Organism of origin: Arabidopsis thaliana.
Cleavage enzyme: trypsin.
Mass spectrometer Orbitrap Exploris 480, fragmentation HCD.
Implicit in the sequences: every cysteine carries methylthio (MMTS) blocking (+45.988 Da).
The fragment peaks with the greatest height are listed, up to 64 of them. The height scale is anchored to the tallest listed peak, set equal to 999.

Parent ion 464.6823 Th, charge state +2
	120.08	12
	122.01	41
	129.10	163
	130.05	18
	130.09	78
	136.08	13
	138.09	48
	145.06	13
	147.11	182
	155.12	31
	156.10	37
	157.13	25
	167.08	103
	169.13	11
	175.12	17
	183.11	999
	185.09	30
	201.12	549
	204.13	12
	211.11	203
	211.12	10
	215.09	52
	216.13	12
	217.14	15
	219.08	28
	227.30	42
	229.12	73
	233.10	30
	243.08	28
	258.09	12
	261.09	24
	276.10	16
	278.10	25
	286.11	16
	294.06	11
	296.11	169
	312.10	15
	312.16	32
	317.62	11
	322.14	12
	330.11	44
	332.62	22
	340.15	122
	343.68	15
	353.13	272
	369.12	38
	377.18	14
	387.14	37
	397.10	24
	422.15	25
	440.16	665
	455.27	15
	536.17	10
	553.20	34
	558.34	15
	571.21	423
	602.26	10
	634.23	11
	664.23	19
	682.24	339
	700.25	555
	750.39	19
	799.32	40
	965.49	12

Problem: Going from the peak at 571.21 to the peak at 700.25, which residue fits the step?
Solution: Taking the difference yields 129.04, in agreement with glutamate (E), residue mass 129.04.

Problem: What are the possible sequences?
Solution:
1) EVEMSGCK | 99%

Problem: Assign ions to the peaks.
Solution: 147.11 y1, 296.11 y2, 353.13 y3, 440.16 y4, 571.21 y5, 286.11 y5^2, 700.25 y6, 799.32 y7, 229.12 b2, 129.10 y1-H2O, 130.09 y1-NH3, 278.10 y2-H2O, 422.15 y4-H2O, 553.20 y5-H2O, 682.24 y6-H2O, 211.11 b2-H2O, 340.15 b3-H2O, 201.12 a2, 145.06 int. SG, 219.08 int. MS, 233.10 int. EM-CO, 243.08 int. EM-H2O, 258.09 int. MSG-H2O, 261.09 int. EM, 276.10 int. MSG, 294.06 int. SGC

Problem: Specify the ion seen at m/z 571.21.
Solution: The peak at m/z 571.21 belongs to y5, i.e. the last 5 residues (MSGCK), charge 1+.

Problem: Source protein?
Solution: ATP-citrate synthase alpha chain protein 1 (ACLA-1, Q9SGY2), residues 92 to 99; number of other genes with the same peptide: 3.

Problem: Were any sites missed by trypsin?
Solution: No site was missed.